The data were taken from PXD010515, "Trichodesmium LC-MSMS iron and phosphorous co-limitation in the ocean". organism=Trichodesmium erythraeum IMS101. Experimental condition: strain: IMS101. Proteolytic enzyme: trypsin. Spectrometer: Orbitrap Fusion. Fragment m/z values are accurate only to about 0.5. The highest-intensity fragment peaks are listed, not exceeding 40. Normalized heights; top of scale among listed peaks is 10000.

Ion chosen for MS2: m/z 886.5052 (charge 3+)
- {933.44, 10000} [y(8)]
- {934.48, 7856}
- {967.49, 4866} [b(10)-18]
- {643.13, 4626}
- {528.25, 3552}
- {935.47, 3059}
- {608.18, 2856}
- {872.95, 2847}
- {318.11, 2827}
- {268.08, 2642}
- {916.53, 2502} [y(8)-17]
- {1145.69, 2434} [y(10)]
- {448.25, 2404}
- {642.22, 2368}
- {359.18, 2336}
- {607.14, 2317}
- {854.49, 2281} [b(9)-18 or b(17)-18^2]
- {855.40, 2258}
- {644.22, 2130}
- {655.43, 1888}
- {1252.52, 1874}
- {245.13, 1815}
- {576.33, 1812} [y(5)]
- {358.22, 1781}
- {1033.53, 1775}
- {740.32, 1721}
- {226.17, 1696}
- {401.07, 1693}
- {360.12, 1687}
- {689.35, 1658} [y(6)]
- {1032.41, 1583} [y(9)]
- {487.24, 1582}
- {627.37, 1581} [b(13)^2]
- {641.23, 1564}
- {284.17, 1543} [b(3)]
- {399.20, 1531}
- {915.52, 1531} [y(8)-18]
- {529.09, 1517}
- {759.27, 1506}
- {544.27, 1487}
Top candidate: LLGIVAM[Oxidation]ASIPLGLM[Oxidation]LVPFIESVNK [highly likely]
Modifications: oxidation on M7 and oxidation on M15; Theoretical neutral mass: 2656.4948 Da; Precursor mass error: -0.4 ppm; Matched intensity: 31%; Bonds covered: 7 of 24; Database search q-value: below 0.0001; Protein match: Cytochrome b6-f complex subunit 4 (petD, Q116S6); Location: 95-119; Observed mass: 2656.494 Da; Residues whose order the peaks leave open: L1-G3, I4-G13, L14-M15, P18-F19, E21-K25